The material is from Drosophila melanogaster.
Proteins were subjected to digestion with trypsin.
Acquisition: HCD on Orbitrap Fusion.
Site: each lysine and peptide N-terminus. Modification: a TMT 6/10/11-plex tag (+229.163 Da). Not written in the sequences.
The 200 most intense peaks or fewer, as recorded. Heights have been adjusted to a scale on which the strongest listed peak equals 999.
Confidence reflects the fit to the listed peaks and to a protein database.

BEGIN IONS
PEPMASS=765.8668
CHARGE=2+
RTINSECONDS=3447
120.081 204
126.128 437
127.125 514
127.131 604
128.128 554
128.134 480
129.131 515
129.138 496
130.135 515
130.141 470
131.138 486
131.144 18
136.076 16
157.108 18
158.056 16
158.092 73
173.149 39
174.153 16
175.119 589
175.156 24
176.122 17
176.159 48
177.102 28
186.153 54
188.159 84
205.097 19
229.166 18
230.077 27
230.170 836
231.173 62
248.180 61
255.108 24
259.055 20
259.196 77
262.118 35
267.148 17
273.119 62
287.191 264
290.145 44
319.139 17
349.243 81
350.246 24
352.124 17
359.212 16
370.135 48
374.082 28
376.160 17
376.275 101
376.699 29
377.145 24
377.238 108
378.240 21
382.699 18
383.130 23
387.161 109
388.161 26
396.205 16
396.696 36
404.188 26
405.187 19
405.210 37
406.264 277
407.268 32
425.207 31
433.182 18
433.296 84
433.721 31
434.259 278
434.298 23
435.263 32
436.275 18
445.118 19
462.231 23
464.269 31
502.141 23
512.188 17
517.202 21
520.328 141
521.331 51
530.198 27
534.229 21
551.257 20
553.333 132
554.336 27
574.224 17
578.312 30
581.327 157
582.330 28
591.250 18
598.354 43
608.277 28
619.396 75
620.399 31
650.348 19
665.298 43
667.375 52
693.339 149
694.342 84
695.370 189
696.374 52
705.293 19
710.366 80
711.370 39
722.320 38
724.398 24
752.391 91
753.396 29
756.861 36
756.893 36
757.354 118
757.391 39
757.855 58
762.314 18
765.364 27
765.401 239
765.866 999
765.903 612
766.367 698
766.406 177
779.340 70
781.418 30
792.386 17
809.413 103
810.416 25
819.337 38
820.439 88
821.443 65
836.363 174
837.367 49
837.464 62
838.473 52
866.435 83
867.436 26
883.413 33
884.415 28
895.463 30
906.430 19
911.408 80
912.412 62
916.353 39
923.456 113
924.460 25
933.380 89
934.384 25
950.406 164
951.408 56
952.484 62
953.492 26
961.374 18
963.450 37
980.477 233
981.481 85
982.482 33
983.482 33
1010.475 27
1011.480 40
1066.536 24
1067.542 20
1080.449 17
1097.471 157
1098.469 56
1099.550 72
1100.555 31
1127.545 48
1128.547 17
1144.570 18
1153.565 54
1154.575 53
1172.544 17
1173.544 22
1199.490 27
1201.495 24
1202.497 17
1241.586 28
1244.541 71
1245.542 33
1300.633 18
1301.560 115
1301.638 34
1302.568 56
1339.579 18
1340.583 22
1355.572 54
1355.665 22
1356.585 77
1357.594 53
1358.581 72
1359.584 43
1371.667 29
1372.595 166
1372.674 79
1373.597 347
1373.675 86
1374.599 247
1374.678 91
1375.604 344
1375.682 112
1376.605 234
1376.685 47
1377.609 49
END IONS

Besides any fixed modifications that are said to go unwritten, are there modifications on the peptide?
Modifications to report: none.

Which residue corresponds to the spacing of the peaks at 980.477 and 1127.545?
Gap: 147.068 | Match: phenylalanine (F) | Residue mass: 147.068

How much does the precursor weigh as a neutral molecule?
From (m/z − 1.00728) × 2 we get 1529.719 Da.

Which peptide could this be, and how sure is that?
GFFNGGGGGFNDR
Assignment confidence: 99%

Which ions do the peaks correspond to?
120.081 Imm-F, 126.128 reporter, 127.125 reporter, 127.131 reporter, 128.128 reporter, 128.134 reporter, 129.131 reporter, 129.138 reporter, 130.135 reporter, 130.141 reporter, 131.138 reporter, 131.144 reporter, 157.108 y1-H2O, 158.092 y1-NH3, 175.119 y1, 176.122 y1 13C, 177.102 internal GF-CO, 205.097 internal GF, 230.077 internal ND, 230.170 whole tag, 231.173 whole tag 13C, 259.196 a1, 262.118 internal FN, 273.119 y2-NH3, 287.191 b1, 290.145 y2, 319.139 internal FNG, 376.160 internal FNGG, 377.145 internal FND, 387.161 y3-NH3, 388.161 y3-NH3 13C, 404.188 y3, 406.264 a2, 407.268 a2 13C, 434.259 b2, 435.263 b2 13C, 534.229 y4-NH3, 551.257 y4, 553.333 a3, 554.336 a3 13C, 581.327 b3, 582.330 b3 13C, 591.250 y5-NH3, 608.277 y5, 665.298 y6, 667.375 a4, 695.370 b4, 696.374 b4 13C, 705.293 y7-NH3, 722.320 y7, 724.398 a5, 752.391 b5, 753.396 b5 13C, 756.861 precursor-H2O^2, 757.354 precursor-NH3^2, 757.855 precursor-NH3^2 13C, 762.314 y8-NH3, 765.866 precursor^2, 766.367 precursor^2 13C, 779.340 y8, 781.418 a6, 792.386 b6-NH3, 809.413 b6, 810.416 b6 13C, 819.337 y9-NH3, 836.363 y9, 837.367 y9 13C, 866.435 b7, 867.436 b7 13C, 895.463 a8, 906.430 b8-NH3, 923.456 b8, 924.460 b8 13C, 933.380 y10-NH3, 934.384 y10-NH3 13C, 950.406 y10, 951.408 y10 13C, 952.484 a9, 953.492 a9 13C, 963.450 b9-NH3, 980.477 b9, 981.481 b9 13C, 982.482 b9 13C2, 983.482 b9 13C3, 1080.449 y11-NH3, 1097.471 y11, 1098.469 y11 13C, 1099.550 a10, 1100.555 a10 13C, 1127.545 b10, 1128.547 b10 13C, 1241.586 b11, 1244.541 y12, 1245.542 y12 13C, 1339.579 b12-NH3, 1340.583 b12-NH3 13C

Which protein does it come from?
FI21105p1 (CG7903-RA, M4YQ43), residues 321 to 333; it is shared, with other genes numbering 1.

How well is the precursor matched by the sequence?
That is an error of -1.6 ppm, since the calculated m/z is 765.8680.

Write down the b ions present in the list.
b1, b2, b3, b4, b5, b6, b7, b8, b9, b10 and b11.